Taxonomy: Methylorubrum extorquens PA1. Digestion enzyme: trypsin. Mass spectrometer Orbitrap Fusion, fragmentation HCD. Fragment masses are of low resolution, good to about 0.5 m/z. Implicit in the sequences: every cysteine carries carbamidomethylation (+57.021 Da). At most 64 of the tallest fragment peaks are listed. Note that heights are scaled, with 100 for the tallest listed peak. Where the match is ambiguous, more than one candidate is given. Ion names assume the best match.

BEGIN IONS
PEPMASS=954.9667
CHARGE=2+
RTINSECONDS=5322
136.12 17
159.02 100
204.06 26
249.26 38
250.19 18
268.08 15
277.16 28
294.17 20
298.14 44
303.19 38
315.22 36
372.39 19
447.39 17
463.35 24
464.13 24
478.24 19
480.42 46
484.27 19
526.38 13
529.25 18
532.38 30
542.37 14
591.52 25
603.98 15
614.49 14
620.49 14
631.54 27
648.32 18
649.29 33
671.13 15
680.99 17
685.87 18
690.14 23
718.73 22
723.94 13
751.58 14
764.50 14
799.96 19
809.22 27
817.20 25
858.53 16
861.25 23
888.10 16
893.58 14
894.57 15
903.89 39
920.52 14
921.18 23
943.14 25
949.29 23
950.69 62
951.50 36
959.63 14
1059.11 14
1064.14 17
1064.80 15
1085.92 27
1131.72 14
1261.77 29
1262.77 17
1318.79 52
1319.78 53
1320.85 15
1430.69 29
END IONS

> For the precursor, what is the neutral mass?
1907.919 Da; that is (m/z − 1.00728) times 2.

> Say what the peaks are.
159.02: immonium W
950.69: y10
1319.78: y14 13C
1318.79: y14
249.26: a2
303.19: y3
951.50: y10 13C
532.38: y6
1261.77: y13
277.16: b2
817.20: y16 2+
591.52: b4
463.35: b3
648.32: b5
447.39: y9 2+
1262.77: y13 13C
136.12: immonium Y
893.58: y9
959.63: b8
620.49: a5
614.49: y7-NH3
723.94: y15 2+

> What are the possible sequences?
IYWQGPTLGFDVGGDGAR
Conf.: firm, 99%

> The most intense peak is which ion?
The ion immonium W accounts for m/z 159.02: the immonium ion of tryptophan.

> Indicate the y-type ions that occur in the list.
y3, y6, y9, y10, y13, y14, y15 and y16.